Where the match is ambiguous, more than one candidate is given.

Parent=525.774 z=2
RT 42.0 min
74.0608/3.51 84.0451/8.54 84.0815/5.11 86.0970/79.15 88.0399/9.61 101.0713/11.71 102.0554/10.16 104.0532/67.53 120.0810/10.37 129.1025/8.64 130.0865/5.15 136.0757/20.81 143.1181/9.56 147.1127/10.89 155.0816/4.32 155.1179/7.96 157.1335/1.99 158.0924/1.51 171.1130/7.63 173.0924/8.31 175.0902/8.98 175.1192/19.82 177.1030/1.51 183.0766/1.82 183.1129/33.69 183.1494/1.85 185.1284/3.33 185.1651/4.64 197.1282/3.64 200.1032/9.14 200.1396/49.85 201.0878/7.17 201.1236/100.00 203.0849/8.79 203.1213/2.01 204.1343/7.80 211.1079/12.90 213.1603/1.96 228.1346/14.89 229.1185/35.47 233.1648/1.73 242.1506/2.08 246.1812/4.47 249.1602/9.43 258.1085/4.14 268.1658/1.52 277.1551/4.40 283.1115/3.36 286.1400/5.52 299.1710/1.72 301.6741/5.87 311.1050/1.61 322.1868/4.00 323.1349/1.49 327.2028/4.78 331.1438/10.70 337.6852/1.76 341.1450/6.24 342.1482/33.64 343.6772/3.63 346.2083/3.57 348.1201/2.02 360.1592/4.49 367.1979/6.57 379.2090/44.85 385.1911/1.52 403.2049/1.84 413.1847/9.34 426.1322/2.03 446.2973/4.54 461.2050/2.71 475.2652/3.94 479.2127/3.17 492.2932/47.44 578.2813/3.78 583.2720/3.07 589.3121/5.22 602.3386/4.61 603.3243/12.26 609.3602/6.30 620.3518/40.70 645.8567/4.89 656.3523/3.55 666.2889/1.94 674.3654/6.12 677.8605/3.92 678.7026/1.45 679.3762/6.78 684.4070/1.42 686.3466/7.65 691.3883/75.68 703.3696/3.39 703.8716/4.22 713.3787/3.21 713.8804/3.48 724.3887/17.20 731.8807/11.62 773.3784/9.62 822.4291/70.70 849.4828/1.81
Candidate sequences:
- EVMAQLGFR	confident, 99%
PTMs: none; Share of listed intensity explained: 65%; Bonds covered: 7 of 8
Peak identities: 84.0451 imm(E-H2O), 86.0970 imm(L/I), 101.0713 imm(Q), 102.0554 a1, 104.0532 imm(M), 120.0810 imm(F), 143.1181 int. LG-CO, 158.0924 y1-NH3, 171.1130 int. LG, 175.0902 int. MA-CO, 175.1192 y1, 200.1032 int. AQ, 201.1236 a2, 203.0849 int. MA, 211.1079 b2-H2O, 229.1185 b2, 242.1506 int. QL, 299.1710 int. QLG, 322.1868 y2, 331.1438 int. MAQ, 337.6852 y6-NH3(2+), 342.1482 b3-H2O, 360.1592 b3, 379.2090 y3, 403.2049 y7-NH3(2+), 413.1847 b4-H2O, 475.2652 y4-NH3, 492.2932 y4, 603.3243 y5-NH3, 620.3518 y5, 674.3654 y6-NH3, 691.3883 y6, 822.4291 y7

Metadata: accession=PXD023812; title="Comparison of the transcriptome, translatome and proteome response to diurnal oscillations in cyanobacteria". This sample is of Synechocystis sp. PCC 6803 substr. GT-I origin. Sample conditions: strain: PCC 6803 substrain GT-I; material: cells; medium: BG-11; setting: turbidostat photobioreactor, artificial day-night light regime, 7% CO2. Enzyme: trypsin. MS/MS on Q Exactive HF, fragmentation by HCD.